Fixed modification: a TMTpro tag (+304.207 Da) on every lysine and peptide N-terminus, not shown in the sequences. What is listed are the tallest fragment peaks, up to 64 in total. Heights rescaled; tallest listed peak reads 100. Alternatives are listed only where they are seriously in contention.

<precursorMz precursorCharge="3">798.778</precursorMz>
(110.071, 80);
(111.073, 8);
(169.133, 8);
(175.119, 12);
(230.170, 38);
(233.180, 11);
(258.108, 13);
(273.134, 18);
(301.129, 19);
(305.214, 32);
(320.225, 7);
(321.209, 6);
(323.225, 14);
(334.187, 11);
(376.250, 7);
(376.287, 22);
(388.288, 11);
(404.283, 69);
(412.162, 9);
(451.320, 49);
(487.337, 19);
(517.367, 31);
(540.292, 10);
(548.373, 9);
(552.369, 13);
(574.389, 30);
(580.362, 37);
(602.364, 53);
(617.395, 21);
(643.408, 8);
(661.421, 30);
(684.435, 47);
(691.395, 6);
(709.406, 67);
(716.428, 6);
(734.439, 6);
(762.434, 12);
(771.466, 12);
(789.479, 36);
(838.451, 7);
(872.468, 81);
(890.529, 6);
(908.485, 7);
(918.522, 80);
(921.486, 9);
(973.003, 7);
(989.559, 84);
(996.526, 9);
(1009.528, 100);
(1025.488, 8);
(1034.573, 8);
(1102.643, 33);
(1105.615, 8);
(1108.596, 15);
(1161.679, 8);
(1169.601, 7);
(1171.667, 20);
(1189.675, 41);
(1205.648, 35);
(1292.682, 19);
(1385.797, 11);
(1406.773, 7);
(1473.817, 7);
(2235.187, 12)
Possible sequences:
* VLGSQEALSPVHYEEK (very high, 99%)
PTMs: only the fixed ones
Elemental formula: C95[13C]14H174N22[15N]4O33
Matched intensity: 73%
Bond coverage: 15 of 15
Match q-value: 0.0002
Source protein: Amine oxidase [flavin-containing] A (Maoa, Q64133)
Residues: 380-395
Species: Mus musculus
Measured neutral mass: 2393.312 Da
Peak annotations: H immonium = 110.071, H immonium iso1 = 111.073, internal QE = 258.108, internal HY-CO = 273.134, internal HY = 301.129, cleaved tag = 305.214, internal PVH = 334.187, a1 = 376.287, b1 = 404.283, y1 = 451.320, b2 = 517.367, b3 = 574.389, y2 = 580.362, b4-H2O = 643.408, b4 = 661.421, y3-H2O = 691.395, y3 = 709.406, b5-H2O = 771.466, b5 = 789.479, y4 = 872.468, a6 = 890.529, b6 = 918.522, b7 = 989.559, y5 = 1009.528, b8 = 1102.643, y6 = 1108.596, a9 = 1161.679, b9-H2O = 1171.667, b9 = 1189.675, y7 = 1205.648, y8 = 1292.682, b11 = 1385.797

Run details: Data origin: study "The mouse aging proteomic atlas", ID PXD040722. Organism(s): Mus musculus. Experimental condition: strain: C57BL/6J; genotype: wild type; mixed in run: ages 6, 15, 24 and 30 months. The protein sample was treated with trypsin for digestion. The peptides were measured on Orbitrap Fusion Lumos.